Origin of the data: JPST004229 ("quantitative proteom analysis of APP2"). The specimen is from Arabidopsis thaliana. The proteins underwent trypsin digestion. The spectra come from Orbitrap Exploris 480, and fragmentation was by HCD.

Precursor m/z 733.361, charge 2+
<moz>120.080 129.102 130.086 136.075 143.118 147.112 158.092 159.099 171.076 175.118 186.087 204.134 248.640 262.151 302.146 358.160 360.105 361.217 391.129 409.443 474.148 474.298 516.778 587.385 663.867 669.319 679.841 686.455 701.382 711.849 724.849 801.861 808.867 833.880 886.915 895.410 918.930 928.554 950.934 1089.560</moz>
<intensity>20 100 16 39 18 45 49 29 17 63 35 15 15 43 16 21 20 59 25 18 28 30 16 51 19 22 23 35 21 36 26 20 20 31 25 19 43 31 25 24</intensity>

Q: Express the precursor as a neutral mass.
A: Mass (neutral) 1464.707 Da, computed as (m/z − 1.00728) × 2.

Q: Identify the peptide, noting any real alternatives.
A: {"M[Oxidation]DQM[Oxidation]NQVLIVSR": "99%"}

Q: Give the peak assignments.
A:
y1-NH3	158.092
y1	175.118
y2	262.151
y3	361.217
b3	391.129
y4	474.298
y5	587.385
y6	686.455
parent-NH3²⁺	724.849
y8	928.554

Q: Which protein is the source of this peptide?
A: Eukaryotic translation initiation factor 3 subunit M (F14P3.15, Q8W4A0), residues 348 to 359.

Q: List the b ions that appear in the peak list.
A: b3.

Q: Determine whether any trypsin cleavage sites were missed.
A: Count: 0.